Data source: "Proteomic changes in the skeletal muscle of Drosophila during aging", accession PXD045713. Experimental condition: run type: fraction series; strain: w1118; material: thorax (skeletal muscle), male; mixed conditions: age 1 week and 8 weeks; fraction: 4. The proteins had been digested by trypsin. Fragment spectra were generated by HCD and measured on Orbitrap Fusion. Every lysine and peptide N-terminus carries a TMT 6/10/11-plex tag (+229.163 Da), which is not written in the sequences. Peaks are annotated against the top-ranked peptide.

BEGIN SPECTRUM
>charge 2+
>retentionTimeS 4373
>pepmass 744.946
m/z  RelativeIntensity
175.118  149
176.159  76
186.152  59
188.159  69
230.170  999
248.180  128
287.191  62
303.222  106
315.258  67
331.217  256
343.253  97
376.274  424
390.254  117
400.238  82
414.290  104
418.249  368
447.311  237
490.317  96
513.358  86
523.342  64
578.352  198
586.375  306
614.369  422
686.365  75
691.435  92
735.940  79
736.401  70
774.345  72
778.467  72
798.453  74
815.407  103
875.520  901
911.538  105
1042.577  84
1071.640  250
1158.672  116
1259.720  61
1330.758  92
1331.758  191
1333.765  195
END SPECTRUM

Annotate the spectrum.
230.170 -> cleaved tag, 875.520 -> y6, 376.274 -> y1, 614.369 -> b4, 418.249 -> b2, 586.375 -> a4, 331.217 -> b1, 1071.640 -> y8, 447.311 -> y2, 578.352 -> y3, 390.254 -> a2, 1158.672 -> y9, 303.222 -> a1, 911.538 -> b7, 691.435 -> y4, 1042.577 -> b8, 400.238 -> b2-H2O, 735.940 -> precursor-H2O(2+), 798.453 -> b6, 778.467 -> y5

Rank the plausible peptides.
TSPVPSLMAK
Assignment confidence: 99%

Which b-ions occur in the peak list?
b1, b2, b4, b6, b7 and b8.